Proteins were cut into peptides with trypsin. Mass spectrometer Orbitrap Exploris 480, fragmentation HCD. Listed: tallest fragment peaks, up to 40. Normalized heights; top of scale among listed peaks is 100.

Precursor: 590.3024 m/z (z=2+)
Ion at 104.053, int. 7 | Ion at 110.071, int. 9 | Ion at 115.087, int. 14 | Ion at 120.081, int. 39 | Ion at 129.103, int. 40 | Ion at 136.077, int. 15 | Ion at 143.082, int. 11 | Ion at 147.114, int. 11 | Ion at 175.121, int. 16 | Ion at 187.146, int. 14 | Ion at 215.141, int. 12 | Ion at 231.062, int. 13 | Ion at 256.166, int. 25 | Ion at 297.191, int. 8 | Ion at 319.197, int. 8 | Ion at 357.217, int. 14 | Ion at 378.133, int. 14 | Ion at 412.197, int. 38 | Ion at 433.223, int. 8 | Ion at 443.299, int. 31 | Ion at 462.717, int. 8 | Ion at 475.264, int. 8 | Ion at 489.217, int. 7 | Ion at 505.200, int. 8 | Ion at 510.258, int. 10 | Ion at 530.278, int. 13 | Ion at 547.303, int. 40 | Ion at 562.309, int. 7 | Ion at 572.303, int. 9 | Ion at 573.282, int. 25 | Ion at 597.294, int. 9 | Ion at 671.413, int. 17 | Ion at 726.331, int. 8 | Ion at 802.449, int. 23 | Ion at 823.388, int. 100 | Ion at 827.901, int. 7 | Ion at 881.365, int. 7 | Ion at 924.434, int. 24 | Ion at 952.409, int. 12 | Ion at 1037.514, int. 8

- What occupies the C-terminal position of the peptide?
  Lysine, K.

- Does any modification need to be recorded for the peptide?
  No modification to report.

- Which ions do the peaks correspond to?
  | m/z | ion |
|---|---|
| 147.114 | y(1) |
| 319.197 | y(3) |
| 597.294 | y(5) |
| 726.331 | y(6) |
| 823.388 | y(7) |
| 412.197 | y(7)^2 |
| 924.434 | y(8) |
| 462.717 | y(8)^2 |
| 1037.514 | y(9) |
| 143.082 | b(2) |
| 256.166 | b(3) |
| 357.217 | b(4) |
| 129.103 | y(1)-18 |
| 510.258 | y(9)-18^2 |
| 115.087 | a(2) |
| 187.146 | int. LT-28 |
| 215.141 | int. LT |
| 136.077 | imm Y |

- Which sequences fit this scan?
    AALTPEDYTAK [0.99]

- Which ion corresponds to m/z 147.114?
  The peak at m/z 147.114 is assigned to y(1), which represents the last residue (K), charge 1+.

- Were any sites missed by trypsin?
  No missed cleavages.